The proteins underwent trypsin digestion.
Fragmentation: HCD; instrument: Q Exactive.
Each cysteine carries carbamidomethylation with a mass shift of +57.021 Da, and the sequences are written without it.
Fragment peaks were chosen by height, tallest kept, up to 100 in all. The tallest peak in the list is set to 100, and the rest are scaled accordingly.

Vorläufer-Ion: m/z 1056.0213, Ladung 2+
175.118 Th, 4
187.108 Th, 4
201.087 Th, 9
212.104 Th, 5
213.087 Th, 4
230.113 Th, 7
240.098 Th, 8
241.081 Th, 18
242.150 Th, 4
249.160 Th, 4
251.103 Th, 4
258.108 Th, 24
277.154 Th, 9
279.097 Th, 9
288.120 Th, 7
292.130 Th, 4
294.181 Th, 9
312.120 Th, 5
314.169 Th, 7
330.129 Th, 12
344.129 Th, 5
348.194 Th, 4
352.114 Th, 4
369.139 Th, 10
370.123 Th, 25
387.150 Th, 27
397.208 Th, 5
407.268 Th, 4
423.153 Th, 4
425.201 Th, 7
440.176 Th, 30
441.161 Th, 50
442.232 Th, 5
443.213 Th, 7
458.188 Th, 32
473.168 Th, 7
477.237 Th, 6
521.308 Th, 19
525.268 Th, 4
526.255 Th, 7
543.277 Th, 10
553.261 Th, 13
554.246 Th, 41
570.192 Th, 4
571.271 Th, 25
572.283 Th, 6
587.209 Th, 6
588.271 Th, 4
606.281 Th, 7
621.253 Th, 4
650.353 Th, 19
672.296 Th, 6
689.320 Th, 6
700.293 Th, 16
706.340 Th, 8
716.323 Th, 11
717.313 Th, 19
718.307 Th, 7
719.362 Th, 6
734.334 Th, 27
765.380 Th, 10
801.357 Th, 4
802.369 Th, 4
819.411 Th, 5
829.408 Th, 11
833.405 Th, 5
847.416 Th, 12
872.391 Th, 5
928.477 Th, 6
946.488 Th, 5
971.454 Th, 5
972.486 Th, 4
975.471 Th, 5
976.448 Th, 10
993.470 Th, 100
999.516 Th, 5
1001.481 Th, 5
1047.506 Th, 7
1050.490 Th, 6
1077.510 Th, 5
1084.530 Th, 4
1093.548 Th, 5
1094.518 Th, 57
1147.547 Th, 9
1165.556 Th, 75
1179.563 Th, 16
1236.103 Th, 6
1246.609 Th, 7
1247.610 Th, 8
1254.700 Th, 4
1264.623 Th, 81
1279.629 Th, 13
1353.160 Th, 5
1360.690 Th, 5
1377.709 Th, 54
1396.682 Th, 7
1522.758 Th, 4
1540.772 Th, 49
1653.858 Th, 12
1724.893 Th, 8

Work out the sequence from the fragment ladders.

Neutral mass 2110.028 Da (precursor m/z 1056.0213, 2+).

y ladder (C-terminus first), start = water + proton (19.018):
y2 294.181: +275.163 = a gap that may be F + K (this step gives no order)
y3 407.268: +113.087 = L/I
y4 521.308: +114.040 = N
y5 650.353: +129.045 = E
y6 765.380: +115.027 = D
y8 993.470: +228.090 = a gap that may be M + P, or N + N (this step gives no order)
y9 1094.518: +101.048 = T
y10 1165.556: +71.038 = A
y11 1264.623: +99.067 = V
y12 1377.709: +113.086 = L/I
y13 1540.772: +163.063 = Y
y14 1653.858: +113.086 = L/I
y15 1724.893: +71.035 = A
Last y -> MH+ (whole peptide): 386.14 = a stretch that the mass alone does not identify

b series, N-terminal end first, starting from the mass of a proton (1.007):
b2 258.108: +257.101 = a gap that may be A + W, or C(+57.02) + P, or E + Q (this step gives no order)
b3 387.150: +129.042 = E
b4 458.188: +71.038 = A
b5 571.271: +113.083 = L/I
b6 734.334: +163.063 = Y
b7 847.416: +113.082 = L/I
b8 946.488: +99.072 = V

Sequence with mass gaps: [257.101]EALYLVAT[228.090]DENL[275.163]. I and L are not distinguished.

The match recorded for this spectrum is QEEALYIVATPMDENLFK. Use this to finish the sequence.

- QE: calculated 257.101, observed 257.101
- PM: calculated 228.093, observed 228.090
- FK: calculated 275.163, observed 275.163
Total: 2110.029 Da calculated, 2110.028 Da from the precursor.

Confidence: 0.99
Peak identities: 201.087 = int. EA, 230.113 = a2, 240.098 = b2-H2O, 241.081 = b2-NH3, 258.108 = b2, 277.154 = y2-NH3, 294.181 = y2, 312.120 = int. EEA-H2O, 314.169 = int. EAL, 330.129 = int. EEA, 344.129 = int. PMD, 348.194 = int. ALY, 369.139 = b3-H2O, 370.123 = b3-NH3, 387.150 = b3, 407.268 = y3, 440.176 = b4-H2O, 441.161 = b4-NH3, 443.213 = int. EEAL, 458.188 = b4, 473.168 = int. PMDE, 477.237 = int. EALY, 521.308 = y4, 543.277 = a5, 553.261 = b5-H2O, 554.246 = b5-NH3, 571.271 = b5, 587.209 = int. PMDEN, 650.353 = y5, 700.293 = int. PMDENL, 706.340 = a6, 716.323 = b6-H2O, 717.313 = b6-NH3, 734.334 = b6, 765.380 = y6, 829.408 = b7-H2O, 847.416 = b7, 928.477 = b8-H2O, 946.488 = b8, 976.448 = y8-NH3, 993.470 = y8, 999.516 = b9-H2O, 1047.506 = precursor-NH3^2, 1094.518 = y9, 1147.547 = y10-H2O, 1165.556 = y10, 1246.609 = y11-H2O, 1247.610 = y11-H2O isotope, 1264.623 = y11, 1360.690 = y12-NH3, 1377.709 = y12, 1522.758 = y13-H2O, 1540.772 = y13, 1653.858 = y14, 1724.893 = y15